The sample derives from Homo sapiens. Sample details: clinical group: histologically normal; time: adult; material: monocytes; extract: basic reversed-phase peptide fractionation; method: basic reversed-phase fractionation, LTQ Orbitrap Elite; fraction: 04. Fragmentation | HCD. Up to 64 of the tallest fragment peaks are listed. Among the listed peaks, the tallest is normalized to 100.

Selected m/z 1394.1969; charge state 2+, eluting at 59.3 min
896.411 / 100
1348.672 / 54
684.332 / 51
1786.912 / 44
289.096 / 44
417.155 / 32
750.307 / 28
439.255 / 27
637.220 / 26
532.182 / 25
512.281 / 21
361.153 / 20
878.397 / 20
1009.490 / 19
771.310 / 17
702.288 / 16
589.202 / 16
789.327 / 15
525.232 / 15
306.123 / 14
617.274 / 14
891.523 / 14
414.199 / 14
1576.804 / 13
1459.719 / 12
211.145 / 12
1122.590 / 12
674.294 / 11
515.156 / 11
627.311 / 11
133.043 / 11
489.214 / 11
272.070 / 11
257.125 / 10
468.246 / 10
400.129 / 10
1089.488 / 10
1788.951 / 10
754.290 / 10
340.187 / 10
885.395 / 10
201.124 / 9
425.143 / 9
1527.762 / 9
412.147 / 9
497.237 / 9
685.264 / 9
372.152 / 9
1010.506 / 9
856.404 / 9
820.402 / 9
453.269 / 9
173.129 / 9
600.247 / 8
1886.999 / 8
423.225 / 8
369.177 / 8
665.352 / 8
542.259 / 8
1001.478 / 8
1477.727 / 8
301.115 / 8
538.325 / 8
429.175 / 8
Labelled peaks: 512.281 is y4; 627.311 is y5 +D; 684.332 is y6 +G; 896.411 is y8 +PD; 1009.490 is y9 +L; 1122.590 is y10 +I; 1348.672 is y12 +PE; 1477.727 is y13 +E; 1576.804 is y14 +V; 1786.912 is y16 +PI; 201.124 is b2 +SI; 361.153 is b3 +C[Carbamidomethyl]; 489.214 is b4 +Q; 617.274 is b5 +Q; 789.327 is b7 +N[Deamidated]G; 1001.478 is b9 +IV; 878.397 is y8-H2O; 1459.719 is y13-H2O; 600.247 is b5-NH3; 771.310 is b7-H2O; 885.395 is b8-NH3; 173.129 is a2; 211.145 is PI internal; 257.125 is QQ internal; 289.096 is C[Carbamidomethyl]Q internal; 301.115 is QN[Deamidated]G internal; 340.187 is PEI internal; 372.152 is QQN[Deamidated] internal; 414.199 is QN[Deamidated]GI internal; 417.155 is C[Carbamidomethyl]QQ internal; 425.143 is DGDH internal; 429.175 is QQN[Deamidated]G internal; 439.255 is PIVE internal; 453.269 is PEIL internal; 532.182 is C[Carbamidomethyl]QQN[Deamidated] internal; 637.220 is PDGDHD internal; 665.352 is PIVEPE internal; 133.043 is Imm-C(cam)
Proposed sequence: SIC[Carbamidomethyl]QQN[Deamidated]GIVPIVEPEILPDGDHDLK
Conf.: 95%
Other contenders: none
Elemental formula: C121H195N31O42S; Calculated mass: 2786.3797 Da; Precursor mass error: -0.1 ppm; Bond coverage: 15 of 24